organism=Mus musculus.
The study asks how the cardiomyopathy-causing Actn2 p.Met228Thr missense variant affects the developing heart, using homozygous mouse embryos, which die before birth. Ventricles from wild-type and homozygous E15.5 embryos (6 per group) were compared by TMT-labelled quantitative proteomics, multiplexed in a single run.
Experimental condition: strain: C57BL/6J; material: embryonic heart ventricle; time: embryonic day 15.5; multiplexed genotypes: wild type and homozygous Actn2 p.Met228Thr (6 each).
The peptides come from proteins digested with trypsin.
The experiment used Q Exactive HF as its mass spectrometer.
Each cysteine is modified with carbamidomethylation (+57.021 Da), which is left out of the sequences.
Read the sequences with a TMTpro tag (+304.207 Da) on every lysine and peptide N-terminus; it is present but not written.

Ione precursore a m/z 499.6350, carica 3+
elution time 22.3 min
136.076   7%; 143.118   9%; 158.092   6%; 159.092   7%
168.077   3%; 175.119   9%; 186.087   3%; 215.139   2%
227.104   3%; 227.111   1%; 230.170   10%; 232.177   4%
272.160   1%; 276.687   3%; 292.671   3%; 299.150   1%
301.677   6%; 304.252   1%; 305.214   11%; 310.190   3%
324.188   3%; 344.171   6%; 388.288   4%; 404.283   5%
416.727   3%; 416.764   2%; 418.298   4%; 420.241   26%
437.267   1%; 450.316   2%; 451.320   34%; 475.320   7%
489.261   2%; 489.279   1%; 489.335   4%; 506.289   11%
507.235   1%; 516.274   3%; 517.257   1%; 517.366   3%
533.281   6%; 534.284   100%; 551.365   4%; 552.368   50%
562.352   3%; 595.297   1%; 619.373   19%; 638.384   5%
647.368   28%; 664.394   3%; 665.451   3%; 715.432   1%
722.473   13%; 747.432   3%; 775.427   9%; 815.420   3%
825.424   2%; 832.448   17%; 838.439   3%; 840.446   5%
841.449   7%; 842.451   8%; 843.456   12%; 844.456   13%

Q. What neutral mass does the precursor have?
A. With 1.00728 as the proton mass, (m/z − 1.00728) × 3 = 1495.883 Da.

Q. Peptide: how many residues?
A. Length: 8 residues.

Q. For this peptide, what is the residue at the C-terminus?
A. Lysine [K].

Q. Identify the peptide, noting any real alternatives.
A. DNIQGITK
Assignment confidence: 0.90
Lower-ranked matches: GIQNDLTK [0.05]
More than one sequence is compatible with the scan.

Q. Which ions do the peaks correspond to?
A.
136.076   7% ?; 143.118   9% ?; 158.092   6% internal QG-CO; 159.092   7% ?
168.077   3% ?; 175.119   9% ?; 186.087   3% internal QG; 215.139   2% internal IT
227.104   3% ?; 227.111   1% ?; 230.170   10% ?; 232.177   4% ?
272.160   1% internal GIT; 276.687   3% y(2)++; 292.671   3% ?; 299.150   1% ?
301.677   6% ?; 304.252   1% ?; 305.214   11% tag ion; 310.190   3% ?
324.188   3% ?; 344.171   6% ?; 388.288   4% ?; 404.283   5% ?
416.727   3% ?; 416.764   2% y(5)-H2O++; 418.298   4% ?; 420.241   26% b(1)
437.267   1% ?; 450.316   2% ?; 451.320   34% y(1); 475.320   7% ?
489.261   2% ?; 489.279   1% ?; 489.335   4% ?; 506.289   11% a(2)
507.235   1% ?; 516.274   3% b(2)-H2O; 517.257   1% b(2)-NH3; 517.366   3% ?
533.281   6% ?; 534.284   100% b(2); 551.365   4% ?; 552.368   50% y(2)
562.352   3% ?; 595.297   1% ?; 619.373   19% a(3); 638.384   5% ?
647.368   28% b(3); 664.394   3% ?; 665.451   3% y(3); 715.432   1% ?
722.473   13% y(4); 747.432   3% a(4); 775.427   9% b(4); 815.420   3% b(5)-NH3
825.424   2% ?; 832.448   17% b(5); 838.439   3% ?; 840.446   5% ?
841.449   7% ?; 842.451   8% ?; 843.456   12% ?; 844.456   13% ?